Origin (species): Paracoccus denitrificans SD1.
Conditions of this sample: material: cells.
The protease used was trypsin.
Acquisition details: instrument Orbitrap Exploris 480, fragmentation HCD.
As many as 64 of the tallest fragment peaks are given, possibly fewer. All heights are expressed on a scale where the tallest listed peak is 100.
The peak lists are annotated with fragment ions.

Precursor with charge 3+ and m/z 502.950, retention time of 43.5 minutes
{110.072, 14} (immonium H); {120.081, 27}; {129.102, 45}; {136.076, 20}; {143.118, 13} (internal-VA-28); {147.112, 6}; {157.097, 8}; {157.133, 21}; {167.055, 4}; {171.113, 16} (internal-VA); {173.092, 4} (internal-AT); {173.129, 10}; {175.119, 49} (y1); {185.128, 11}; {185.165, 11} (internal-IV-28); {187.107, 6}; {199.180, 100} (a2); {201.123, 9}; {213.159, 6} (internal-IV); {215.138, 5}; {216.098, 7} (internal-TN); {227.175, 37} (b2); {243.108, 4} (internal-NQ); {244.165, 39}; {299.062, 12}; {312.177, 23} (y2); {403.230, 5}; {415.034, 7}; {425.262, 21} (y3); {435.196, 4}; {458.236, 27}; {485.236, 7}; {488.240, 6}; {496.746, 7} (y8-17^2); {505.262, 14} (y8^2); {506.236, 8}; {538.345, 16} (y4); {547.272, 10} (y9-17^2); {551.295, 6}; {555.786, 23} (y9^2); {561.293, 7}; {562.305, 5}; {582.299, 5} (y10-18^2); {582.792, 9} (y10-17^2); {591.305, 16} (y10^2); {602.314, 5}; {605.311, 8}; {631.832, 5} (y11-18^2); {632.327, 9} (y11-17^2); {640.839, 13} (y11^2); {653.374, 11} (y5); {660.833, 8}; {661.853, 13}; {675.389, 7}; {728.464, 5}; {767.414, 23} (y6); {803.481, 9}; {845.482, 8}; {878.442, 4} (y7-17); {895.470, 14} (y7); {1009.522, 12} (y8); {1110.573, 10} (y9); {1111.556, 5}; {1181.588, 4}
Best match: LIVATNQNDILHR (confidence 99%)
Chemical formula: C65H111N21O20 | Monoisotopic mass: 1505.8314 Da | Share of listed intensity explained: 57% | Cleavages seen: 11 of 12 | Order not shown by the fragments: none